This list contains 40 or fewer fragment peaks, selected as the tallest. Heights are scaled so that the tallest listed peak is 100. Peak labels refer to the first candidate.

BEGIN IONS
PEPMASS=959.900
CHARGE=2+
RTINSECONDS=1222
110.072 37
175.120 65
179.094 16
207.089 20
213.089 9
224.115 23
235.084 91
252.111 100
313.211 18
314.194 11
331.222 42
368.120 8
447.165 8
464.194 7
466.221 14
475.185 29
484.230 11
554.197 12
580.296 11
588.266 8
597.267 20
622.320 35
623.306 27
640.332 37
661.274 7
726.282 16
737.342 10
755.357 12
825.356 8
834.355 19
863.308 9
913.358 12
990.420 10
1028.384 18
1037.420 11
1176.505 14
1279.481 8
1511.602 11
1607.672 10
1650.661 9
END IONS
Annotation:
175.12 → y1 +R
331.22 → y2 +R
640.33 → y5 +HGD
755.36 → y6 +D
597.27 → y9++ +WHD
834.36 → y13++
252.11 → b2 +NH
464.19 → b4 +PD
726.28 → b6 +FD
1279.48 → b10
313.21 → y2-H2O
314.19 → y2-NH3
622.32 → y5-H2O
623.31 → y5-NH3
737.34 → y6-H2O
990.42 → y8-NH3
1176.51 → y9-NH3
588.27 → y9-H2O++
825.36 → y13-H2O++
235.08 → b2-NH3
447.17 → b4-NH3
224.12 → a2
213.09 → int(PD)
368.12 → int(HDD)
466.22 → int(HGDR)
475.19 → int(PDFD)
110.07 → H immonium
Possible peptides: {"NHPDFDWHDDHGDRR": "99%"}
Modified residues: none; Formula: C81H107N29O27; Bond coverage: 7 of 14; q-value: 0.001; Measured neutral mass: 1917.785 Da

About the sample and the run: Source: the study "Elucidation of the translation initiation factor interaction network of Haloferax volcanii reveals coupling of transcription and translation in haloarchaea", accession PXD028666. The material is from Haloferax volcanii. Conditions of this sample: material: cytoplasmic extract, nickel affinity eluate; extract: His6-tag co-affinity isolation, tryptic digest. Proteolysis was carried out with trypsin. Data were collected with HCD fragmentation on LTQ Orbitrap Velos.